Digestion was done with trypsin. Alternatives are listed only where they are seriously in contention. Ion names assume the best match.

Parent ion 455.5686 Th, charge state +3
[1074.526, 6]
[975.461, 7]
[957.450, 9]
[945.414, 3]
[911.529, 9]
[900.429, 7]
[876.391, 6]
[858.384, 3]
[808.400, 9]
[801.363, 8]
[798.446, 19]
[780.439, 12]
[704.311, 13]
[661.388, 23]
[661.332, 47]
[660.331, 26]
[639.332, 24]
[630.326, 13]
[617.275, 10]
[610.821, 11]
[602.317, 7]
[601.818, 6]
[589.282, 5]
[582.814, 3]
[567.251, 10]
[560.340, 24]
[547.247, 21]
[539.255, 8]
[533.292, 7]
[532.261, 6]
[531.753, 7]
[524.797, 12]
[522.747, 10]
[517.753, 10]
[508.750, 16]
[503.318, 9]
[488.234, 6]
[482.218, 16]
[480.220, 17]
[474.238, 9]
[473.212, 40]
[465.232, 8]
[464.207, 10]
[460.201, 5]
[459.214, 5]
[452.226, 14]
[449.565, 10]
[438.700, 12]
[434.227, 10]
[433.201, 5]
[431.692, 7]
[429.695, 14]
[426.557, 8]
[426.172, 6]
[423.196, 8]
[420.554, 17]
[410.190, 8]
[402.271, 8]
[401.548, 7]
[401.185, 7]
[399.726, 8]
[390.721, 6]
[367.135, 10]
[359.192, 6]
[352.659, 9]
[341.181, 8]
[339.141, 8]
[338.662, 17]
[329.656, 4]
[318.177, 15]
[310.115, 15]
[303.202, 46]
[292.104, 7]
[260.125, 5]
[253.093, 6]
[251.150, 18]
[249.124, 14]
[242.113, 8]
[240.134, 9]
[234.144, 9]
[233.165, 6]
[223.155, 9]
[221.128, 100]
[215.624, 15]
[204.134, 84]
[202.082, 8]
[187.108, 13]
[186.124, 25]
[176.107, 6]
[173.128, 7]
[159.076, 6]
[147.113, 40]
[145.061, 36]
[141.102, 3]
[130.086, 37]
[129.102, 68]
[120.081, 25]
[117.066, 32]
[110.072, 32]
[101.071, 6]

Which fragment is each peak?
- 110.07: imm. H
- 117.07: a2
- 129.10: y1-18
- 130.09: y1-17
- 145.06: b2
- 147.11: y1
- 159.08: internal TG
- 186.12: y2-18
- 187.11: y2-17
- 202.08: b3
- 204.13: y2
- 223.16: internal HL-28
- 242.11: internal TGT-18
- 251.15: internal HL
- 253.09: internal DH
- 260.13: internal TGT
- 303.20: y3
- 310.12: internal GDH
- 352.66: b7(2+)
- 359.19: internal TGTV
- 367.14: internal GGDH
- 390.72: y8-18(2+)
- 399.73: y8(2+)
- 402.27: y4
- 423.20: internal GDHL
- 426.56: y13(3+)
- 431.69: b9(2+)
- 449.57: precursor-18(3+)
- 473.21: b10-18(2+)
- 482.22: b10(2+)
- 503.32: y5
- 522.75: b11-18(2+)
- 524.80: y10(2+)
- 531.75: b11(2+)
- 539.26: a6
- 560.34: y6
- 567.25: b6
- 601.82: y12-18(2+)
- 602.32: y12-18(2+) 13C
- 610.82: y12(2+)
- 630.33: y13-18(2+)
- 639.33: y13(2+)
- 661.39: y7
- 704.31: b7
- 780.44: y8-18
- 798.45: y8
- 911.53: y9
- 945.41: b10-18

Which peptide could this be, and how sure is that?
SGGDHLHTGTVVGK 99%